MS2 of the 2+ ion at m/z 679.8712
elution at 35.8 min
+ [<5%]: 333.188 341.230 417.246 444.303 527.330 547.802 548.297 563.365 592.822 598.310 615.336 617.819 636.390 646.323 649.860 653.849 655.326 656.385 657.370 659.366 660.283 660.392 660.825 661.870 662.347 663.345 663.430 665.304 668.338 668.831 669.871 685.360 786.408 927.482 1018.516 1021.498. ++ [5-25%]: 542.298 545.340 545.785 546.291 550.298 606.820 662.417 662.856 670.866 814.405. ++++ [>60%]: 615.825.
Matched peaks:
- b3, 341.230
- y4-H2O, 527.330
- b10^2+, 542.298
- y4, 545.340
- b11-NH3^2+, 598.310
- b11^2+, 606.820
- a7, 657.370
- b7-NH3, 668.338
- prec-H2O^2+, 670.866
- b7, 685.360
- a8, 786.408
- b8, 814.405
- b9, 927.482
- y9, 1018.516
Best hit: ALRGASEQ[Deamidated]IREK - high, 99%
PTMs: deamidation on Q8; Elemental formula: C56H99N19O20; Theoretical neutral mass: 1357.7314 Da; Error: -2.6 ppm; Share of listed intensity explained: 30%; Bond coverage: 6 of 11; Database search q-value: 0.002; Observed mass: 1357.728 Da

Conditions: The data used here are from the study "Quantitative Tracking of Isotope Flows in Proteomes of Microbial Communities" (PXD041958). Experimental condition: organism: acid mine drainage microbial community; material: biofilm; time: time point 0; setting: laboratory bioreactor, 40 °C, aerobic. The digesting enzyme was trypsin. Peptides were fragmented with CID and the spectra were recorded on LTQ Orbitrap Velos.